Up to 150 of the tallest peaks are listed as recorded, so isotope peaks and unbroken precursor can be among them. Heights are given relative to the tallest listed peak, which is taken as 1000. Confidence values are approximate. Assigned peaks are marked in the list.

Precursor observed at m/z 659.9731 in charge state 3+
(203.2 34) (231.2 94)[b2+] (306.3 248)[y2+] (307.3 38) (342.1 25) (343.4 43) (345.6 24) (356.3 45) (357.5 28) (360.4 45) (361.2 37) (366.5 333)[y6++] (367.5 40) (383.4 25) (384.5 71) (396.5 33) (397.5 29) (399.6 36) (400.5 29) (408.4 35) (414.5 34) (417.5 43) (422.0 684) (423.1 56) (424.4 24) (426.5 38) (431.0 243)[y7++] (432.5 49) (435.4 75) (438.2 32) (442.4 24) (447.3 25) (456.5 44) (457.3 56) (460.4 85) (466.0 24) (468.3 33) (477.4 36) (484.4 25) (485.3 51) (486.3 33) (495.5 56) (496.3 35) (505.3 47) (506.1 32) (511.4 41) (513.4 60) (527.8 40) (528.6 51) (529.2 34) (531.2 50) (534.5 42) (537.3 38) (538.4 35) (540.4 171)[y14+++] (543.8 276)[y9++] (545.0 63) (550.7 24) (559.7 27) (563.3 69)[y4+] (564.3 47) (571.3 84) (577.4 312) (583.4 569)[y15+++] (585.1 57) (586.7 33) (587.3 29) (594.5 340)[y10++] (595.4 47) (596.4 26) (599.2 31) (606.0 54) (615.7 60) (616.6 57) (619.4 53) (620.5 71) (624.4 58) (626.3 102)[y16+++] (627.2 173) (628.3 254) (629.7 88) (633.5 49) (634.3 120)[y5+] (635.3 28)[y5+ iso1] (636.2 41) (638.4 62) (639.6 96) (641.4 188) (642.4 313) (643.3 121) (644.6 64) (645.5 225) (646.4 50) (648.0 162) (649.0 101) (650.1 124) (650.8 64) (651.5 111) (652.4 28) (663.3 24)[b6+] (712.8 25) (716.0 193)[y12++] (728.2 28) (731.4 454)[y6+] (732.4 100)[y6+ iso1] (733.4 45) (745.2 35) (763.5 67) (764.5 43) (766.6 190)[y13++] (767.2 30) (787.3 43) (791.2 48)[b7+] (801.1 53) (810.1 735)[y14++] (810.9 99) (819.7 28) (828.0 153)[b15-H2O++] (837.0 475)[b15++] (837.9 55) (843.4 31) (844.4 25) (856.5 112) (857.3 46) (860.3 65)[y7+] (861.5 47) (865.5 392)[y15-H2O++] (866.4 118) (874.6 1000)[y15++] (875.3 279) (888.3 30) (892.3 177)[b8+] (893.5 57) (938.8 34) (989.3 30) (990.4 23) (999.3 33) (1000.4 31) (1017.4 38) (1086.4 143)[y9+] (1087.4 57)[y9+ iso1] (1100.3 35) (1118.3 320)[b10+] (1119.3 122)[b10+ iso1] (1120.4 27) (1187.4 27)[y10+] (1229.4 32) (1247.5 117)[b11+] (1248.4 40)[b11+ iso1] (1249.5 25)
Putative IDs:
#1 TEESTDKTPEEPAKEMR	99%
Formula: C80H132N22O34S | Precursor mass error: -1.1 ppm | Explained intensity: 49% | From protein: Uncharacterized protein (BEMITA_LOCUS11029, A0A9P0AKB9) | Taxon: Bemisia tabaci | Observed mass: 1976.897 Da

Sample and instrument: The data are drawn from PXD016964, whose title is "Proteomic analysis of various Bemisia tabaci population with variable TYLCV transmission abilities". Sampled organism(s): Bemisia tabaci. Sample conditions: material: whole adult insects; medium: cotton seedlings. Enzymatic digestion was performed using trypsin. Measurements were performed with LTQ Orbitrap Velos as the instrument. Low-resolution MS/MS; allow 0.5 m/z on fragment masses.